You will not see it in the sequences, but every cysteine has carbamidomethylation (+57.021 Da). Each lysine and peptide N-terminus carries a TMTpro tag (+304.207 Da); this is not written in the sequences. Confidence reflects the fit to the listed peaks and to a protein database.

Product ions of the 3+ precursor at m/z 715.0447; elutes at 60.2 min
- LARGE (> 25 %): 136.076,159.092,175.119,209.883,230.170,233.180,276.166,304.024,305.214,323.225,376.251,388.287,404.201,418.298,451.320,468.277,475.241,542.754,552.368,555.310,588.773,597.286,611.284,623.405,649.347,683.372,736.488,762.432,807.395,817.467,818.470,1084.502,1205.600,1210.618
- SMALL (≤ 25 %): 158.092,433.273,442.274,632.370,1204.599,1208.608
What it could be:
- YSHDYNHWLATK: 99%
Mass error: -1.0 ppm
Share of listed intensity explained: 43%
Source protein: Carbamoyl-phosphate synthase [ammonia], mitochondrial (Cps1, P07756)
Residues: 136-147
Protein's organism: Rattus norvegicus
Measured neutral mass: 2142.112 Da
Annotated peaks: y1 451.320, y2 552.368, y3 623.405, y4 736.488, b1 468.277, b2 555.310, b4 807.395, b4(2+) 404.201, b6 1084.502, b6(2+) 542.754, b7(2+) 611.284, Y immonium 136.076, W immonium 159.092, tag ion 305.214

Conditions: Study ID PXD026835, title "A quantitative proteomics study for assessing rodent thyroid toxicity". This sample is of Rattus norvegicus origin. Conditions of this sample: strain: Wistar (RjHan:WI), male; material: liver; fraction: 2. Protease: trypsin. Acquisition: HCD on Q Exactive HF.